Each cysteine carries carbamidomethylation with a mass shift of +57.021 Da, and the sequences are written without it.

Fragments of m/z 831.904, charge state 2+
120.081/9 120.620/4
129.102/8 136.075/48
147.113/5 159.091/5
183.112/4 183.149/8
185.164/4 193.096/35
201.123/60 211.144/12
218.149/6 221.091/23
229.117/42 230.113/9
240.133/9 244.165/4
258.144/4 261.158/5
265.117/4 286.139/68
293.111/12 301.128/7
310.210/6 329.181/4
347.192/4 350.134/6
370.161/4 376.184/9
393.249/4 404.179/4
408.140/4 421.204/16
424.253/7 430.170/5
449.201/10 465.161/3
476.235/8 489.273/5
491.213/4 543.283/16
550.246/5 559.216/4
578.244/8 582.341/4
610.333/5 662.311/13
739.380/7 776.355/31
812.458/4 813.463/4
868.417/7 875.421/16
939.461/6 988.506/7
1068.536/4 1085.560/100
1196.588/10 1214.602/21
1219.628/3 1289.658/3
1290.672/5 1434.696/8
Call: DLGYEPLVNWEEAK
Certainty: very strong, 99%
Modified residues: none
Chemical formula: C76H111N17O25
Monoisotopic mass: 1661.7937 Da
Bonds covered: 12 of 13
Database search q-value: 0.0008
Measured neutral mass: 1661.793 Da
Order not fixed by the main ion series: D1-L2
Explained peaks:
- y9, 1085.560
- b3, 286.139
- a2, 201.123
- imm(Y), 136.075
- b2, 229.117
- int. GY-28, 193.096
- y6, 776.355
- int. GY, 221.091
- y10, 1214.602
- y9^2, 543.283
- y7, 875.421
- a4, 421.204
- y5, 662.311
- int. PL, 211.144
- int. YE, 293.111
- b4, 449.201
- y10-18, 1196.588
- y4, 476.235
- int. PL-28, 183.149
- b5, 578.244
- y1-18, 129.102
- y12, 1434.696
- int. PLVNWE, 739.380
- int. PLVN, 424.253
- y8, 988.506
- int. NW, 301.128
- y2, 218.149
- int. GYE, 350.134
- int. PLV, 310.210
- imm(W), 159.091
- y1, 147.113
- int. PLVNW, 610.333
- int. NWE, 430.170
- a5, 550.246
- int. YE-28, 265.117
- y9-17, 1068.536
- a3, 258.144
- y3-18, 329.181
- y3, 347.192
- int. NWEE, 559.216

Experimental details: Experimental condition: genotype: wild type; material: liver. Proteolytic enzyme: trypsin. Fragmentation = HCD.